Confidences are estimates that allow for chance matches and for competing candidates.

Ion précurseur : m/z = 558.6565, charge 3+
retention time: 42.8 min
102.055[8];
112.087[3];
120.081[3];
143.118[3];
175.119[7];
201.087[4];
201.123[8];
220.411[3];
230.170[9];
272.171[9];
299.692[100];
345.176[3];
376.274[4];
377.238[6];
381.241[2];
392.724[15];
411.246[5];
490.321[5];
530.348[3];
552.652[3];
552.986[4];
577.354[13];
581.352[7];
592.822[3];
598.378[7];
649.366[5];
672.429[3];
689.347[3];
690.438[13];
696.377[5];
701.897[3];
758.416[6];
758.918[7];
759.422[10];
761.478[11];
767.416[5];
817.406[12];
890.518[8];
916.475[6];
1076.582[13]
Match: (+229.16)-FLSLAEADGLRPR (confidence 99%)
Elemental formula: C72[13C]4H125N20[15N]O21
Precursor mass error: +0.8 ppm
Matched intensity: 82%
Measured neutral mass: 1672.948 Da
Stretches of unproven order: A7-D8, G9-R11
Explained peaks: 175.119 [y1], 272.171 [y2], 598.378 [y5], 299.692 [y5++], 392.724 [y7++], 592.822 [y11++], 649.366 [y12++], 377.238 [b1], 490.321 [b2], 577.354 [b3], 690.438 [b4], 761.478 [b5], 890.518 [b6], 1076.582 [b8], 701.897 [b11++], 411.246 [y3-NH3], 581.352 [y5-NH3], 696.377 [y6-NH3], 767.416 [y7-NH3], 672.429 [b4-H2O], 552.652 [precursor-H2O+++], 201.087 [AE internal], 201.123 [LS internal], 102.055 [E immonium], 112.087 [R-NH3 immonium], 120.081 [F immonium], 230.170 [intact tag], 552.986 [precursor-H2O+++ isotope]

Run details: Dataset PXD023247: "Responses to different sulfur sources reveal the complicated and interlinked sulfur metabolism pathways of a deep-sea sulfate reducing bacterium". In terms of species, the sample is from Oceanidesulfovibrio marinus. Experimental condition: run type: fraction series; strain: CS1; material: cells. The digesting enzyme was trypsin. For these measurements the instrument was Q Exactive Plus and fragmentation was done by HCD.